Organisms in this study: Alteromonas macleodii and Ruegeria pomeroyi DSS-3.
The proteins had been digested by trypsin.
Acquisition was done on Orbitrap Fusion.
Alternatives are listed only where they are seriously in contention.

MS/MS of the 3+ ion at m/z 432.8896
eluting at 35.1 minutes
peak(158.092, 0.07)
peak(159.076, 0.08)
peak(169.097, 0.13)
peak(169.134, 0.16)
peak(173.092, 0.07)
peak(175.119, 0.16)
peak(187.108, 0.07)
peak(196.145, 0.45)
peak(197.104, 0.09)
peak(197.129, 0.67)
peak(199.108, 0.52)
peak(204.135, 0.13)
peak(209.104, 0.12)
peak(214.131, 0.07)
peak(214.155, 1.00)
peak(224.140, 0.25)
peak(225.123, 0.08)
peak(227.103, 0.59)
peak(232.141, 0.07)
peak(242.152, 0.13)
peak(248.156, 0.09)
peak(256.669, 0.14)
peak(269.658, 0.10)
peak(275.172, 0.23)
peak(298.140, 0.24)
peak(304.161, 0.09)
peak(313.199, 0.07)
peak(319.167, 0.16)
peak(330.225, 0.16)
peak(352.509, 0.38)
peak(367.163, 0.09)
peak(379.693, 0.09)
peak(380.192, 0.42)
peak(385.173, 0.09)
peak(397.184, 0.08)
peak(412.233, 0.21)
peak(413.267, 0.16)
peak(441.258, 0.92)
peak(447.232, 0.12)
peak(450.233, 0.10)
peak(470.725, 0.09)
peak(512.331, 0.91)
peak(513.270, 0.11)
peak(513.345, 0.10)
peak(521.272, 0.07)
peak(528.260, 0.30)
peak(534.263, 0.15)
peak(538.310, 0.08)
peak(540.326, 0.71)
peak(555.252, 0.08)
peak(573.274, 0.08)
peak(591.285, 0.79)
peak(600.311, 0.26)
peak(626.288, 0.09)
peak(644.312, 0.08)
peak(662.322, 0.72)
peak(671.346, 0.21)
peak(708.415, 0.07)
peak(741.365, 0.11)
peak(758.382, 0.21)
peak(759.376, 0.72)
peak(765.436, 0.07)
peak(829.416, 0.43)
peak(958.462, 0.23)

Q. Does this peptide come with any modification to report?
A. No modification to report.

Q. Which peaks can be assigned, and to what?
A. 204.135: y2 +GK; 275.172: y3 +A; 412.233: y4 +H; 600.311: y6 +ST; 671.346: y7 +A; 758.382: y8 +S; 379.693: y8 2+; 829.416: y9 +A; 958.462: y10 +E; 528.260: y11 2+ +P; 352.509: y11 3+; 242.152: b2 +QI; 187.108: y2-NH3; 470.725: y10-H2O 2+; 224.140: b2-H2O; 225.123: b2-NH3; 450.233: b4-H2O; 521.272: b5-H2O; 214.155: a2; 298.140: int(PEA); 385.173: int(PEAS); 397.184: int(ASTH)

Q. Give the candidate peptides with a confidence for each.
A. QIPEASASTHAGK, very high